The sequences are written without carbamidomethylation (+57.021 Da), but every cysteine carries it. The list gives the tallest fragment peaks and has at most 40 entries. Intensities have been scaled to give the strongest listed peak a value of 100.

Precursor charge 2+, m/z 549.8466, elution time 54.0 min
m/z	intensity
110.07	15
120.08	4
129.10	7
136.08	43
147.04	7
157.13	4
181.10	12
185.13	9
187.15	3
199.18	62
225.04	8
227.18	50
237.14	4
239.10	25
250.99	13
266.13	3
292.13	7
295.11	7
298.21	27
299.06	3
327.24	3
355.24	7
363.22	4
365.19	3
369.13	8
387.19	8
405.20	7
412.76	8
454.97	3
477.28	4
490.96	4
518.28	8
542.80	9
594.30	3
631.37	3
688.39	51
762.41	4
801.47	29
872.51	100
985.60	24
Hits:
1) ILALGLLEEK, 0.99
Modifications: none
Formula: C51H91N11O15
Calculated mass: 1097.6696 Da
Precursor mass error: +8.2 ppm
Cleavages seen: 7 of 9
Measured neutral mass: 1097.679 Da
Residues the ladder does not order: E8-K10
Annotation: 129.10 = y1-H2O, 157.13 = int. LA-CO, 185.13 = int. LA, 199.18 = a2, 227.18 = b2, 298.21 = b3, 355.24 = int. LALG, 387.19 = y3-H2O, 405.20 = y3, 518.28 = y4, 631.37 = y5, 688.39 = y6, 801.47 = y7, 872.51 = y8, 985.60 = y9

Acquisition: The sample was prepared from Homo sapiens. Fragmentation was carried out by HCD.